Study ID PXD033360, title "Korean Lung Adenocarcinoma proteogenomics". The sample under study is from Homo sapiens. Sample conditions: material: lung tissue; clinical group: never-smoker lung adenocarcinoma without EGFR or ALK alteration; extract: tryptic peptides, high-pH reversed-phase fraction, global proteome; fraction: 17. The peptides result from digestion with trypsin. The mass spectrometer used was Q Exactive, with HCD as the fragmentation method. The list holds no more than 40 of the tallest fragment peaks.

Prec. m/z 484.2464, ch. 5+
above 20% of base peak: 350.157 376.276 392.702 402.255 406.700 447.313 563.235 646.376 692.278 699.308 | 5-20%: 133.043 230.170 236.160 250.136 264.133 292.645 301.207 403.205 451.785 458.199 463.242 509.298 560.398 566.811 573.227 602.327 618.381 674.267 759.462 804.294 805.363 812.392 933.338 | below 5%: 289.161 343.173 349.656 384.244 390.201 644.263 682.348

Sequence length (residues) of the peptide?
Peptide length = 17 residues.

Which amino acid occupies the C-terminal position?
Residue: lysine (K).

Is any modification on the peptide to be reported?
Modified: yes (a TMT 6/10/11-plex tag on the N-terminus, carbamidomethylation on C1, carbamidomethylation on C8 and a TMT 6/10/11-plex tag on K17).

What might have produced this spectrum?
* (+229.16)-C(+57.02)HGDLLEC(+57.02)ADDRADLAK(+229.16) (confidence 0.99)

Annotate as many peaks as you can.
* 376.276 = y1
* 447.313 = y2
* 560.398 = y3
* 451.785 = y6++
* 509.298 = y7++
* 566.811 = y8++
* 602.327 = y9++
* 682.348 = y10++
* 390.201 = b1
* 264.133 = b2++
* 292.645 = b3++
* 699.308 = b4
* 350.157 = b4++
* 812.392 = b5
* 406.700 = b5++
* 463.242 = b6++
* 343.173 = int(DRA)
* 458.199 = int(ADDR)
* 133.043 = immonium C(cam)
* 230.170 = cleaved tag

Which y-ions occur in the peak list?
y1, y2, y3, y6, y7, y8, y9 and y10.

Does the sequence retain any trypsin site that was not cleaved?
1 found, after R12.

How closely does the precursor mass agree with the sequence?
The expected m/z is 484.2449, making the error +3.1 ppm.

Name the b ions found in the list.
b1, b2, b3, b4, b5 and b6.